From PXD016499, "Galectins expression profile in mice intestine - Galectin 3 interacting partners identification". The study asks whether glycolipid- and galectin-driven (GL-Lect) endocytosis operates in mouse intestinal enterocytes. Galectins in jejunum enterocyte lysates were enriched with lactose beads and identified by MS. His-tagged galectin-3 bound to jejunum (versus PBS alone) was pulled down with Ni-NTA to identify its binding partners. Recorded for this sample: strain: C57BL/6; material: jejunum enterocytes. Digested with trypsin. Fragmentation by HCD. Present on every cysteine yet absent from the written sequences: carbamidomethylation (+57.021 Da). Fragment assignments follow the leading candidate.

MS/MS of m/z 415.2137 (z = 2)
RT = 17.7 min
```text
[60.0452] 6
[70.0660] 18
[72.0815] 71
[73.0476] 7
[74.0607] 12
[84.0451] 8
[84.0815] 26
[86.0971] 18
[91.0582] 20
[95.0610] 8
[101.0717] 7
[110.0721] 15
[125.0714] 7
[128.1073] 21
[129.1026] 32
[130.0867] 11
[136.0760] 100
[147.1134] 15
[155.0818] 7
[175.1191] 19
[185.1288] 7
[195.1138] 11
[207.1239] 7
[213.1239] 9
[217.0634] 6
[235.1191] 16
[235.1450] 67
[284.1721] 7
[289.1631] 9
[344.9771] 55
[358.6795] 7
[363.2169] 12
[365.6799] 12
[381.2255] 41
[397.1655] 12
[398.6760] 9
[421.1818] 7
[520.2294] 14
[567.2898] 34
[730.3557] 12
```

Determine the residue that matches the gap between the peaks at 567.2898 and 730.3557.
Observed difference: 163.0659. Matching residue: tyrosine (Y). Residue mass: 163.0633.

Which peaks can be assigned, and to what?
147.1134 y1 +K | 284.1721 y2 +H | 381.2255 y3 +P | 567.2898 y5 +GE | 730.3557 y6 +Y | 365.6799 y6²⁺ | 129.1026 y1-H2O | 130.0867 y1-NH3 | 363.2169 y3-H2O | 235.1450 a2 | 207.1239 int(PH-CO) | 235.1191 int(PH) | 421.1818 int(GEPH) | 70.0660 imm P | 72.0815 imm V | 84.0451 imm E-H2O | 84.0815 imm K-NH3 | 110.0721 imm H | 136.0760 imm Y

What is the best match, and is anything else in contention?
VYGEPHK (high, 99%)

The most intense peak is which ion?
At m/z 136.0760 the ion is imm Y, which denotes the immonium ion of tyrosine.